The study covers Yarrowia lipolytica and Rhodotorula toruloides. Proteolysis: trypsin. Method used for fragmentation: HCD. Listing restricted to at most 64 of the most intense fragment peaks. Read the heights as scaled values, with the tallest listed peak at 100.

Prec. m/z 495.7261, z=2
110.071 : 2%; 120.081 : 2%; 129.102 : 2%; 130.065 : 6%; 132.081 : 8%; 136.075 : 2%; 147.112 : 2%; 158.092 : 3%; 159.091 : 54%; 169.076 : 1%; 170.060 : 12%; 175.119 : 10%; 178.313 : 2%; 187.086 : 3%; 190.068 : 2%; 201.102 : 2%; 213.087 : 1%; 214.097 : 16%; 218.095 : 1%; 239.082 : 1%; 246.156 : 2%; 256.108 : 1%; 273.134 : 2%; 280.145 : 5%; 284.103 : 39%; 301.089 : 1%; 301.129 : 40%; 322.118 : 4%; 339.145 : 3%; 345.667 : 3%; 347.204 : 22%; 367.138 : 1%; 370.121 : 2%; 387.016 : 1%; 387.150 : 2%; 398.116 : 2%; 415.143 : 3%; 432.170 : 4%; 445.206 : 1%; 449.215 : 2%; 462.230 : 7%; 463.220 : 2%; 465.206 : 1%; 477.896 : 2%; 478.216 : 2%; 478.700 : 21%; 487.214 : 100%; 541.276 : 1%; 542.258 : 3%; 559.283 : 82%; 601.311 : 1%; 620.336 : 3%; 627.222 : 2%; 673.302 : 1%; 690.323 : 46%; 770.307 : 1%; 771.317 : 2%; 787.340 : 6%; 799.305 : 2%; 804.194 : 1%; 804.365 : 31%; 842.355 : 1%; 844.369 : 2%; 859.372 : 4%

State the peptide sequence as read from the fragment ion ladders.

A neutral mass of 989.438 Da follows from the precursor at m/z 495.7261 with charge 2+.

y series, read from the C-terminus, starting from water plus a proton (19.018):
y1 175.119: +156.101 = R
y2 246.156: +71.037 = A
y3 347.204: +101.048 = T
y4 462.230: +115.026 = D
y5 559.283: +97.053 = P
y6 690.323: +131.040 = M
y7 804.365: +114.042 = N
How far from the last y ion to MH+? 186.08 = W

b ladder (N-terminus first), start = proton (1.007):
b2 301.129: +300.122 = a gap that could be H + Y, or N + W
b3 432.170: +131.041 = M

The peptide comes out as WNMPDTAR, calculated mass 989.439 Da.

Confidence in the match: 0.99
Annotated peaks: {"y1": 175.119, "y2": 246.156, "y3": 347.204, "y4": 462.230, "y5": 559.283, "y5++": 280.145, "y6": 690.323, "y6++": 345.667, "y7": 804.365, "b2": 301.129, "b3": 432.170, "y1-NH3": 158.092, "y4-NH3": 445.206, "y5-H2O": 541.276, "y5-NH3": 542.258, "y6-NH3": 673.302, "y7-NH3": 787.340, "b2-NH3": 284.103, "b3-NH3": 415.143, "b5-NH3": 627.222, "b7-NH3": 799.305, "a2": 273.134, "prec-NH3++": 487.214, "internal-PD": 213.087, "immonium W": 159.091}